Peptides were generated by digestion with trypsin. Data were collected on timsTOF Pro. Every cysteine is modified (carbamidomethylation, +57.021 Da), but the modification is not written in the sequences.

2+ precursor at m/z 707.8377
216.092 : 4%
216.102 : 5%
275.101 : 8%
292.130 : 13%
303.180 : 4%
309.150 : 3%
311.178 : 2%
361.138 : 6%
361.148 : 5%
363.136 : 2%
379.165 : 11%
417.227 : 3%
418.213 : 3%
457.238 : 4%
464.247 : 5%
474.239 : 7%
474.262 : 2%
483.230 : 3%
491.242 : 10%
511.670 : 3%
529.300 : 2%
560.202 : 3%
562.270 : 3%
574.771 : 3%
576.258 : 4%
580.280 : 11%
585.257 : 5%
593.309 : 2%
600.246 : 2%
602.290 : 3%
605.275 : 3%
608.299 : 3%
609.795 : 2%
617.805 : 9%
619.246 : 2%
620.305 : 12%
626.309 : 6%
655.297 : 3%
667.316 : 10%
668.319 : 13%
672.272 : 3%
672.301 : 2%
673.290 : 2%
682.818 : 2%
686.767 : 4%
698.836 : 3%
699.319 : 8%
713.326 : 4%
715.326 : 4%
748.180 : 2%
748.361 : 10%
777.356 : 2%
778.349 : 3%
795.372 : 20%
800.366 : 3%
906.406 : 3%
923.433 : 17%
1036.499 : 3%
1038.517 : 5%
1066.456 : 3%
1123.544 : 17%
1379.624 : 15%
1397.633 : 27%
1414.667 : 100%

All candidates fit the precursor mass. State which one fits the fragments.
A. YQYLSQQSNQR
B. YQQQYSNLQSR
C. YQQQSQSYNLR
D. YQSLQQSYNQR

YQSLQQSYNQR, choice D.

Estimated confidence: 0.99
Marked peaks:
y(2): 303.18
y(3): 417.23
y(4): 580.28
y(5): 667.32
y(6): 795.37
y(7): 923.43
y(8): 1036.50
y(9): 1123.54
y(9)++: 562.27
y(10)++: 626.31
b(2): 292.13
b(3): 379.17
b(5): 620.31
b(6): 748.36
y(6)-H2O: 777.36
y(6)-NH3: 778.35
y(7)-NH3: 906.41
y(10)-NH3++: 617.81
b(2)-NH3: 275.10
b(3)-H2O: 361.15
b(4)-H2O: 474.24
b(5)-H2O: 602.29
prec-H2O++: 698.84
prec-NH3++: 699.32
prec: 1414.67
internal-QSLQ: 457.24